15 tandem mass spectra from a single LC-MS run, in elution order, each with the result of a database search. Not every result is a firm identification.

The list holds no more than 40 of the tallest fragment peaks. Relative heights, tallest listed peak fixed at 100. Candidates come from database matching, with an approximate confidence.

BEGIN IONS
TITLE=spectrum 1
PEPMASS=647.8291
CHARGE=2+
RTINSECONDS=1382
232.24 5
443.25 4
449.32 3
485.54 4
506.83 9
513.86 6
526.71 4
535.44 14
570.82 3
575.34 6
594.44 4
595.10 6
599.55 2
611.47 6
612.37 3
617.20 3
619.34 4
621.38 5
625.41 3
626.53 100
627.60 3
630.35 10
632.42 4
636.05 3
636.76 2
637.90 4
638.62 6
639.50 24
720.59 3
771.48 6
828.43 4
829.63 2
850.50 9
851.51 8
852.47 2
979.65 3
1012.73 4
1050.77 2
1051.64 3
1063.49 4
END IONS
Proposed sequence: GPAGPSGPVGK(carb)DGR, probability 85%
Annotation:
232.24,y2+
575.34,y5+
771.48,y7+
828.43,y8+
1012.73,y10+
506.83,y10++
535.44,y11++
570.82,y12++
619.34,y13++
621.38,b8+
1063.49,b12+
1051.64,y11-H2O+
449.32,b6-H2O+

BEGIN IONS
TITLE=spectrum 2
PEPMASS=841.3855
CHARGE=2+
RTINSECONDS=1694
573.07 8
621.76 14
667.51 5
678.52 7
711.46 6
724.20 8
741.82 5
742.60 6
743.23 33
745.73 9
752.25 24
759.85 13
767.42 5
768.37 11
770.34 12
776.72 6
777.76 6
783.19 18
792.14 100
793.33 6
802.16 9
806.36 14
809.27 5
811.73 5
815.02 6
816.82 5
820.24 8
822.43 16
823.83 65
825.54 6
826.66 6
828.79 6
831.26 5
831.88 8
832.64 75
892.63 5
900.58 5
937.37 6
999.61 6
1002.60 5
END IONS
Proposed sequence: QAEEAEEQSNVNLAK + a sodium ion in place of a proton (+21.982 Da) (site open), probability 35%
Annotation:
1002.60,y9+
809.27,b7+
937.37,b8+
832.64,p-H2O++

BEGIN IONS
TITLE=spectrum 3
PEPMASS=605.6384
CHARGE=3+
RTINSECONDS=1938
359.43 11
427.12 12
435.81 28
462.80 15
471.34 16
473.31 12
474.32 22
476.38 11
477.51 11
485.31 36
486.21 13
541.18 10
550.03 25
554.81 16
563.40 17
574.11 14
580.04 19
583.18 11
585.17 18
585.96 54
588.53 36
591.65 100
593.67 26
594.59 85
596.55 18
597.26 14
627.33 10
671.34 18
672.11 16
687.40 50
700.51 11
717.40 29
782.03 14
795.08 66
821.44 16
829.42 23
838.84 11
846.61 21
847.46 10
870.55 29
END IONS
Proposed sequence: VRELENEVENEQK(carb)R, probability 40%
Annotation:
474.32,y3+
717.40,y5+
846.61,y6+
473.31,y7++
594.59,y9++
627.33,b5+
870.55,b7+
435.81,b7++
485.31,b8++
550.03,b9++
671.34,b11++
829.42,y6-NH3+
847.46,y6+ 13C

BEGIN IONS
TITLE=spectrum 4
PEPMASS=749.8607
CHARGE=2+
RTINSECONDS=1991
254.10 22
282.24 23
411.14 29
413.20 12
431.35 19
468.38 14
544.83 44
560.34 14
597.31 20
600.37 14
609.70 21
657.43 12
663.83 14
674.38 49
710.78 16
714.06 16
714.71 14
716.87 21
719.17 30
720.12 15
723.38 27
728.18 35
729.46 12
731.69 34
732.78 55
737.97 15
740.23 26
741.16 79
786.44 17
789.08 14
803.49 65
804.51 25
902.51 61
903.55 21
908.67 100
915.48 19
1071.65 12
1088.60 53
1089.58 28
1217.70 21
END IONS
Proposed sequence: ELENE(-h2o)VENEQKR, probability 35%; ELE(-h2o)NEVENEQKR, probability 25%; E(-h2o)LENEVENEQKR, probability 25%
Annotation, taking the likeliest candidate:
431.35,y3+
560.34,y4+
674.38,y5+
803.49,y6+
902.51,y7+
597.31,b5+
657.43,y5-NH3+
786.44,y6-NH3+
468.38,b4-H2O+
741.16,p-H2O++
804.51,y6+ 13C
903.55,y7+ 13C

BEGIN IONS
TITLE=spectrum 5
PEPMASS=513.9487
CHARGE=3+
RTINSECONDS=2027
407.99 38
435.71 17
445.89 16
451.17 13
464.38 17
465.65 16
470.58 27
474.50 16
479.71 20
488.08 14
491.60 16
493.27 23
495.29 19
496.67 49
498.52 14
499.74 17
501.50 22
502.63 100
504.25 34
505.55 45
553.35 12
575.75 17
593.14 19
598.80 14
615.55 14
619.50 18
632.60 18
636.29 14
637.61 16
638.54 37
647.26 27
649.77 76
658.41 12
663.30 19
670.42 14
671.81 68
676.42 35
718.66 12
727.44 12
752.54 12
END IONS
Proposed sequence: NQLKELPEKM(cam)PR, probability 15%; NQLKELPEK(cam)MPR, probability 10%; NQLKELPE(cam)KMPR, probability 5%
Annotation, taking the likeliest candidate:
407.99,y6++
464.38,y7++
593.14,y9++
649.77,y10++

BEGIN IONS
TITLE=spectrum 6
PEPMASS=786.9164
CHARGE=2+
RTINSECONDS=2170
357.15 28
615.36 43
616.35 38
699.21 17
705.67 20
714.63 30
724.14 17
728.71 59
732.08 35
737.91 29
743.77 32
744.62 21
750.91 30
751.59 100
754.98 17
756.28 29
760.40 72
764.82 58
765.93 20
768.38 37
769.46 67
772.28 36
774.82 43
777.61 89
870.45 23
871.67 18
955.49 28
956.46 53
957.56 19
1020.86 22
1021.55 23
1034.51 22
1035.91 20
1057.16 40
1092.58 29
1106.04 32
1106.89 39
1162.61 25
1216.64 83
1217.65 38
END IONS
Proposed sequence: GSHKKQDLQDLFR as its M+1 isotope, probability 25%
Annotation:
1034.51,y8+
1162.61,y9+
714.63,y11++
777.61,p-H2O++

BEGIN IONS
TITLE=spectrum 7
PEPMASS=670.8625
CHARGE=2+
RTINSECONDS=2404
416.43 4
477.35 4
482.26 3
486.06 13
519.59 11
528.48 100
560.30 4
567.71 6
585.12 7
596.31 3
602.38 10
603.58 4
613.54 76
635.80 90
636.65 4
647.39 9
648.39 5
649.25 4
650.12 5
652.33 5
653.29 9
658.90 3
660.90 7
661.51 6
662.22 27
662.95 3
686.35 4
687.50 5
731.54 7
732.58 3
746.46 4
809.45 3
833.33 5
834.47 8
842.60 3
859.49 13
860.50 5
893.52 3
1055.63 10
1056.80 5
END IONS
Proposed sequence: N(deam)GLPVQEGERLK, probability 98%
Annotation:
416.43,y3+
602.38,y5+
731.54,y6+
859.49,y7+
1055.63,y9+
528.48,y9++
613.54,y11++
482.26,b5+
519.59,y9-H2O++
662.22,p-H2O++
732.58,y6+ 13C
860.50,y7+ 13C
1056.80,y9+ 13C

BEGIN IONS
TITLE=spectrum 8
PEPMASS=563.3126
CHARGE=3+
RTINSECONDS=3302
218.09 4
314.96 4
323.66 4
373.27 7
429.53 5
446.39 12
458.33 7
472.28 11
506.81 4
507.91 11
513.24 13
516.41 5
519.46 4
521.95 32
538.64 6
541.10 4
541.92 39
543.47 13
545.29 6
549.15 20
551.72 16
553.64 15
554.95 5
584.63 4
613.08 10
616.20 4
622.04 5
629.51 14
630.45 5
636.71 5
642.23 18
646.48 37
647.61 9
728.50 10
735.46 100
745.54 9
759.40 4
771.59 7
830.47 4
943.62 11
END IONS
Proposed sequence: SKQLEDELVSLQK(carb)K, probability 75%; SKQLEDELVSLQKK(carb), probability 10%
Annotation, taking the likeliest candidate:
446.39,y3+
646.48,y5+
745.54,y6+
551.72,y9++
830.47,b7+
943.62,b8+
472.28,b8++
521.95,b9++
622.04,b11++
771.59,b13++
629.51,y5-NH3+
613.08,b11-H2O++
513.24,b9-H2O++ or b9-NH3++
630.45,y5-NH3+ 13C
647.61,y5+ 13C

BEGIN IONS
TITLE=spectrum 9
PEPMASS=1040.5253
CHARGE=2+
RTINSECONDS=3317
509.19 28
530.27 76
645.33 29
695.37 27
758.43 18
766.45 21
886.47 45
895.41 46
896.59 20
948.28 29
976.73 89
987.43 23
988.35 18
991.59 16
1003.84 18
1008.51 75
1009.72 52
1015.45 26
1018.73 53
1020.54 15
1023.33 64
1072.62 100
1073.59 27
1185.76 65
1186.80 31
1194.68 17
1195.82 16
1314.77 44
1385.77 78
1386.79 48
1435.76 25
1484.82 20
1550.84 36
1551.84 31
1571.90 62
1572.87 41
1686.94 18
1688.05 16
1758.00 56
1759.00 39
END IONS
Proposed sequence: (cam)-KHADSVAELGEQIDNLQR, probability 35%; KH(cam)ADSVAELGEQIDNLQR, probability 25%; K(cam)HADSVAELGEQIDNLQR, probability 10%
Annotation, taking the likeliest candidate:
530.27,y4+
645.33,y5+
758.43,y6+
886.47,y7+
1015.45,y8+
1072.62,y9+
1185.76,y10+
1314.77,y11+
1385.77,y12+
1484.82,y13+
1571.90,y14+
1686.94,y15+
1758.00,y16+
948.28,y17++
509.19,b4+
695.37,b6+
766.45,b7+
895.41,b8+
1008.51,b9+
1194.68,b11+
1435.76,b13+
1550.84,b14+
991.59,b9-NH3+
896.59,b8+ 13C
1073.59,y9+ 13C
1186.80,y10+ 13C
1195.82,b11+ 13C
1386.79,y12+ 13C
1551.84,b14+ 13C
1572.87,y14+ 13C
1688.05,y15+ 13C
1759.00,y16+ 13C

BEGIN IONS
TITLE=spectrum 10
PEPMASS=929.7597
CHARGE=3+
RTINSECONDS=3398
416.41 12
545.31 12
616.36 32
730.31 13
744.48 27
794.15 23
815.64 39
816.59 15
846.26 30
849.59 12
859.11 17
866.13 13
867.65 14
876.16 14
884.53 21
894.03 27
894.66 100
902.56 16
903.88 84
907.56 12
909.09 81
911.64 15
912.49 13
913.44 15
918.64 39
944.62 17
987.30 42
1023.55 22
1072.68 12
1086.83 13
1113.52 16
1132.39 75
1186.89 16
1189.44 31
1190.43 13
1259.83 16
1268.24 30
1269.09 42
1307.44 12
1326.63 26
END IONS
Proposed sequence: HDC(cam)DLLREQYEEEQES(-h2o)KAELQR, probability 15%; HDC(cam)DLLREQYEEEQE(-h2o)SKAELQR, probability 10%
Annotation, taking the likeliest candidate:
416.41,y3+
545.31,y4+
616.36,y5+
744.48,y6+
1268.24,y20++
730.31,b11++
1086.83,b17++
1186.89,b19++
1307.44,b21++

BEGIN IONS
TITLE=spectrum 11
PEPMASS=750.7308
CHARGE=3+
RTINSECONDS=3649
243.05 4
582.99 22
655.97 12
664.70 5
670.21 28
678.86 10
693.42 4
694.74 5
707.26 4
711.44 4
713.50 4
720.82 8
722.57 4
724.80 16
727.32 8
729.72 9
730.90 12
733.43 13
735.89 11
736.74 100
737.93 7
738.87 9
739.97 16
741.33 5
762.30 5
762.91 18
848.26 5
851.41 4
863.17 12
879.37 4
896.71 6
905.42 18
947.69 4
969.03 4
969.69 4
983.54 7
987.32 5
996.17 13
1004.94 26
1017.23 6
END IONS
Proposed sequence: IEAQNK(cam)PFDAKSSVFVVDAK, probability 30%
Annotation:
848.26,y15++
905.42,y16++
969.03,y17++
1004.94,y18++
670.21,y18+++
243.05,b2+
741.33,b6+
1017.23,b18++
851.41,b15-H2O++

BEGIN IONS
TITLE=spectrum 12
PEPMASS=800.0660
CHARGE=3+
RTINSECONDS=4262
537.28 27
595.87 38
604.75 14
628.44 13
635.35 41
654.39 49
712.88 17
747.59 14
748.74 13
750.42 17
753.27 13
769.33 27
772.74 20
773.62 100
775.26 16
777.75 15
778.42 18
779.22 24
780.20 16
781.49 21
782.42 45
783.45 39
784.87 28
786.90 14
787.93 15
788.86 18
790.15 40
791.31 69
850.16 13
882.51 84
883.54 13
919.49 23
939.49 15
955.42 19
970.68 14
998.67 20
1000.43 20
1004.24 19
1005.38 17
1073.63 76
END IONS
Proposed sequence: (cam)-VVHC(cam)SDLGLTSVPNNIPFDTR, probability 20%; VVH(cam)C(cam)SDLGLTSVPNNIPFDTR, probability 10%; VVHC(cam)SD(cam)LGLTSVPNNIPFDTR, probability 5%
Annotation, taking the likeliest candidate:
635.35,y5+
1073.63,y9+
537.28,y9++
769.33,b14++
882.51,b16++
654.39,b12-H2O++

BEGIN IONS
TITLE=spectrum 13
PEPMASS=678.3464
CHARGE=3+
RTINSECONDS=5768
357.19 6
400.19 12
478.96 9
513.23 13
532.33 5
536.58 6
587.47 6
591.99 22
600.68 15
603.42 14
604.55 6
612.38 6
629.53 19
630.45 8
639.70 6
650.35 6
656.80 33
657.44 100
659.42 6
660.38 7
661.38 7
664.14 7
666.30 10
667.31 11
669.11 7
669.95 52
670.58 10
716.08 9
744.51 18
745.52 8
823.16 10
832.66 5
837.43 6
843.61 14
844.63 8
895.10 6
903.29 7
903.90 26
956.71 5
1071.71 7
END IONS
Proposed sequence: NLTEEMAGLDENIAK(carb)LTK, probability 35%
Annotation:
532.33,y4+
603.42,y5+
903.90,y16++
587.47,b5+
659.42,b12++
716.08,b13++
604.55,y5+ 13C

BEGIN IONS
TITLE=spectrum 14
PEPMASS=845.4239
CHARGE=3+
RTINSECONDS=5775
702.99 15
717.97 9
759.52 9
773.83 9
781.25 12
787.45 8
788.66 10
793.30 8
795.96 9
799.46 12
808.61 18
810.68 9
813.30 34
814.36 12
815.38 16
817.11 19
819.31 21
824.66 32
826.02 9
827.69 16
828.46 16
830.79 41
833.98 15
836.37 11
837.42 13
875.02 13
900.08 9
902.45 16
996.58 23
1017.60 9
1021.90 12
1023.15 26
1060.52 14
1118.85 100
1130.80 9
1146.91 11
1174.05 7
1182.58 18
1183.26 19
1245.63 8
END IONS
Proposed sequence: unknown

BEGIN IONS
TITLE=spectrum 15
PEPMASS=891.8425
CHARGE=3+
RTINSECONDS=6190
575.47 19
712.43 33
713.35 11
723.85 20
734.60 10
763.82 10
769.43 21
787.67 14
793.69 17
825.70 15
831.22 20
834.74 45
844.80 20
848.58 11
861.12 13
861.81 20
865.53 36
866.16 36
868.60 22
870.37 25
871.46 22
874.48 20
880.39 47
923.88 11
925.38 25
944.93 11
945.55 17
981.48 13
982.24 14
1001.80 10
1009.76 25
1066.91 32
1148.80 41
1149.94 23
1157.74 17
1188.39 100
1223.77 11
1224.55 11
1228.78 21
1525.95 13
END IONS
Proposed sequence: (cam)-AVPPEEIPPAVAPSIPLLLPLPEEK, probability 30%
Annotation:
712.43,y6+
825.70,y7+
1148.80,y10+
723.85,y13++
1223.77,y23++
1157.74,b11+
1228.78,b12+
1525.95,b15+
763.82,b15++
868.60,b17++
925.38,b18++
713.35,y6+ 13C
1149.94,y10+ 13C

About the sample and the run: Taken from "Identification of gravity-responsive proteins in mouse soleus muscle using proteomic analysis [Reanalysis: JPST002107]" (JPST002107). Species sampled: Mus musculus. Soleus muscle proteins, apparently split into soluble and insoluble fractions, tryptic digestion, LC-MS/MS data-dependent acquisition on LTQ Orbitrap Elite; Mascot search against UniProt, 1% FDR; label-free quantification in Progenesis. Sample details: strain: C57BL/6J; material: soleus muscle; treatment: hindlimb unloading. Cleavage enzyme: trypsin. MS instrument: LTQ Orbitrap Elite. MS2 resolution: low (0.5 m/z tolerance).